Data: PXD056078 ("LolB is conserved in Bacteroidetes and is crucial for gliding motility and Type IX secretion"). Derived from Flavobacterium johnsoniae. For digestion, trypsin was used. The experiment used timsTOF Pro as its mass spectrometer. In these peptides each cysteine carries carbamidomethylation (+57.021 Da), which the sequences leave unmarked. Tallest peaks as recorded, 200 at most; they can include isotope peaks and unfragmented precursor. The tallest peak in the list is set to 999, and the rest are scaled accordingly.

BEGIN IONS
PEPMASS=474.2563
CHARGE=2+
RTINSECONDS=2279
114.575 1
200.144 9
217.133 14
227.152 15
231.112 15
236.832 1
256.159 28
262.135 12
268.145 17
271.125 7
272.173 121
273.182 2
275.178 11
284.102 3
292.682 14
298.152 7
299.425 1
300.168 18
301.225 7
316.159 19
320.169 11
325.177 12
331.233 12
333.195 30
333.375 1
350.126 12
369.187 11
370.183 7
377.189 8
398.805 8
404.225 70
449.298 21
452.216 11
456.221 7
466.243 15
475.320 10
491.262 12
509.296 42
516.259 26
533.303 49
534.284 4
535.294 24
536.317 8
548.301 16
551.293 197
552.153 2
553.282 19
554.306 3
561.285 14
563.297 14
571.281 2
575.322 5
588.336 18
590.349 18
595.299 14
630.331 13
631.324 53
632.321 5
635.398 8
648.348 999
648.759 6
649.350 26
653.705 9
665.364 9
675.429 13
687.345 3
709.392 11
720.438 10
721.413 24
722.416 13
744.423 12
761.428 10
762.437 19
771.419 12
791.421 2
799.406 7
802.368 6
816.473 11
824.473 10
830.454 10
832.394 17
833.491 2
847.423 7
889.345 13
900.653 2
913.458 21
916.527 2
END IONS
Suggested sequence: WIPFATGR 0.99
Calculated monoisotopic mass: 946.5025 Da; Share of listed intensity explained: 63%; Bond coverage: 4 of 7; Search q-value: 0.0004; Precursor neutral mass: 946.498 Da; Order not shown by the fragments: A5-R8
Ions assigned: 404.225 y4+; 551.293 y5+; 648.348 y6+; 761.428 y7+; 300.168 b2+; 316.159 y3-NH3+; 630.331 y6-H2O+; 631.324 y6-NH3+; 272.173 a2+; 649.350 y6+ isotope